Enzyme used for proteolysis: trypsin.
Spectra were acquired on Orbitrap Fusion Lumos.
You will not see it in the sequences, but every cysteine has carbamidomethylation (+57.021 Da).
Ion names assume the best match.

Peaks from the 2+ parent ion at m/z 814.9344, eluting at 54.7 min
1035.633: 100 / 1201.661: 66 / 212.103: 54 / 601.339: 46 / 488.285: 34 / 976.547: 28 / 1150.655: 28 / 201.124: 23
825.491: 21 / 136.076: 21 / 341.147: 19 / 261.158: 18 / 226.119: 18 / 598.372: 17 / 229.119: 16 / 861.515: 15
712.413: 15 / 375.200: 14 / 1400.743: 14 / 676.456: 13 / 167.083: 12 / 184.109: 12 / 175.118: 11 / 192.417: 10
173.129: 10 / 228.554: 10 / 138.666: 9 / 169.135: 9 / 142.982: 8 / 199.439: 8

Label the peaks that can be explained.
175.118 [y1] | 598.372 [y5] | 712.413 [y6] | 825.491 [y7] | 1035.633 [y9] | 1150.655 [y10] | 1400.743 [y12] | 229.119 [b2] | 201.124 [a2] | 136.076 [immonium Y]

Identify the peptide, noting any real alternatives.
VESYDPILNPVLNR
Reliability: 99%

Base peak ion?
The identity of the m/z 1035.633 peak is y9: the last 9 residues (PILNPVLNR), charge 1+.

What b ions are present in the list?
b2.

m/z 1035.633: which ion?
m/z 1035.633 is y9: the last 9 residues (PILNPVLNR), charge 1+.

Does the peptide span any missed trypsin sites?
Missed sites: 0.